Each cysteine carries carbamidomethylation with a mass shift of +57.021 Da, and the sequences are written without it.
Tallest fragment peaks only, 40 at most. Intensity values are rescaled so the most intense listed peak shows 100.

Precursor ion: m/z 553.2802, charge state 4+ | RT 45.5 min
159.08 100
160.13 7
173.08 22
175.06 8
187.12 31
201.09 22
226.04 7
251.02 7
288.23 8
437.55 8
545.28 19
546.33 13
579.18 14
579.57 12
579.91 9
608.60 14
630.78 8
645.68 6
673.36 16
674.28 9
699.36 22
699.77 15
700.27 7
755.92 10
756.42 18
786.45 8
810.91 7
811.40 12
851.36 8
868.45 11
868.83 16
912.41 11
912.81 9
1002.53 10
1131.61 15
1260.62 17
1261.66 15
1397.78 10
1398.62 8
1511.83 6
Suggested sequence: SVAESPQ[Deamidated]LHEEESLKEQLR 90%
Formula: C93H152N26O36
Calculated mass: 2209.0863 Da
Mass error: +2.5 ppm
Cleavages seen: 14 of 18
Observed mass: 2209.092 Da
Residues whose order the peaks leave open: S1-V2, A3-E4, P6-Q7, E16-Q17
Fragment assignments:
159.08 100 a2
160.13 7 unassigned
173.08 22 unassigned
175.06 8 y1
187.12 31 b2
201.09 22 unassigned
226.04 7 unassigned
251.02 7 unassigned
288.23 8 y2
437.55 8 y7(2+)
545.28 19 y4
546.33 13 unassigned
579.18 14 unassigned
579.57 12 y14(3+)
579.91 9 unassigned
608.60 14 y15(3+)
630.78 8 y10(2+)
645.68 6 unassigned
673.36 16 y5
674.28 9 y5 M+1
699.36 22 y11(2+)
699.77 15 unassigned
700.27 7 b7
755.92 10 y12(2+)
756.42 18 unassigned
786.45 8 y6
810.91 7 unassigned
811.40 12 y13-18(2+)
851.36 8 unassigned
868.45 11 unassigned
868.83 16 y14(2+)
912.41 11 y15(2+)
912.81 9 unassigned
1002.53 10 y8
1131.61 15 y9
1260.62 17 y10
1261.66 15 y10 M+1
1397.78 10 y11
1398.62 8 y11 M+1
1511.83 6 unassigned

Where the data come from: The proteins had been digested by trypsin. Fragmentation method: HCD. Fragment tolerance: 0.5 m/z.